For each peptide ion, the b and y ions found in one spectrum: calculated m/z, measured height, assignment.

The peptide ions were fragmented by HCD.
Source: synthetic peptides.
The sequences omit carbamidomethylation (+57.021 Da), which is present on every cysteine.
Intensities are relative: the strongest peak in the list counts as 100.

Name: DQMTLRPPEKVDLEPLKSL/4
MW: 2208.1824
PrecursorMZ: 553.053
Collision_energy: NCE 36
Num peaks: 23
132.102 21 y1
219.134 48 y2
244.093 100 b2
279.186 35 y5 2+
347.229 30 y3
373.187 1 b6 2+
375.133 4 b3
460.313 5 y4
540.982 4 y14 3+
557.366 57 y5
571.345 2 y10 2+
578.677 9 y15 3+
612.359 30 y16 3+
648.342 1 b11 2+
656.040 27 y17 3+
684.393 2 y12 2+
686.408 5 y6
732.919 4 y13 2+
799.492 3 y7
867.512 1 y15 2+
914.519 6 y8
918.035 4 y16 2+
1013.588 2 y9

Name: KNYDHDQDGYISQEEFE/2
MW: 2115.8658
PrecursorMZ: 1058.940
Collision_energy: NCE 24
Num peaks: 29
148.060 6 y1
243.145 2 b2
295.129 21 y2
406.208 3 b3
424.171 6 y3
521.235 11 b4
553.214 12 y4
618.749 4 b10 2+
658.294 10 b5
675.291 7 b11 2+
681.273 9 y5
718.807 3 b12 2+
768.305 25 y6
773.321 13 b6
782.837 14 b13 2+
847.358 45 b14 2+
881.389 9 y7
901.380 9 b7
911.879 100 b15 2+
985.414 70 b16 2+
994.893 1 y16 2+
1016.407 21 b8
1044.452 2 y8
1073.428 4 b9
1101.474 6 y9
1236.492 13 b10
1344.559 2 y11
1349.576 20 b11
1436.608 2 b12

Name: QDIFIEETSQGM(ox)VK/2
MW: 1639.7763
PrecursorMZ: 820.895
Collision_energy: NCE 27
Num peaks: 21
147.113 5 y1
244.093 52 b2
246.181 6 y2
357.177 72 b3
393.217 5 y3
450.238 17 y4
504.245 34 b4
578.297 7 y5
617.329 9 b5
642.811 2 y11 2+
665.329 20 y6
699.353 1 y12 2+
746.372 3 b6
766.376 30 y7
875.415 2 b7
895.419 37 y8
1024.462 100 y9
1137.546 60 y10
1284.614 59 y11
1397.698 12 y12
1512.725 3 y13

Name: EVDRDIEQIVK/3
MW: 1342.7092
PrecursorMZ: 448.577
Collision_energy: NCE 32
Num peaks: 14
147.113 100 y1
229.118 6 b2
246.181 100 y2
359.265 35 y3
487.324 32 y4
500.246 6 b4
500.793 6 y8 2+
558.306 29 y9 2+
607.841 6 y10 2+
615.273 13 b5
616.366 52 y5
728.357 6 b6
857.400 10 b7
985.458 3 b8

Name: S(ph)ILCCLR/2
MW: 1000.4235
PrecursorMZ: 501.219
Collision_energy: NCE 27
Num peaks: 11
175.119 11 y1
281.090 8 b2
288.203 4 y2
304.636 4 y4 2+
361.178 42 y5 2+
394.174 2 b3
417.720 1 y6 2+
448.234 24 y3
608.264 100 y4
721.348 94 y5
834.432 8 y6

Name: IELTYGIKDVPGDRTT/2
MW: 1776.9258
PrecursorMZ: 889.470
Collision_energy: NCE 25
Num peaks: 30
243.134 30 b2
356.218 15 b3
377.214 31 y3
457.266 13 b4
494.757 1 y9 2+
549.263 5 y5
551.299 1 y10 2+
579.809 5 y11 2+
620.329 6 b5
646.315 100 y6
661.341 26 y12 2+
677.350 16 b6
711.865 39 y13 2+
745.384 68 y7
768.407 89 y14 2+
779.417 17 b14 2+
790.435 14 b7
829.941 18 b15 2+
832.928 19 y15 2+
860.411 44 y8
918.529 4 b8
988.506 56 y9
1033.556 43 b9
1101.590 15 y10
1132.625 50 b10
1158.611 44 y11
1321.675 19 y12
1401.726 12 b13
1422.722 9 y13
1535.806 5 y14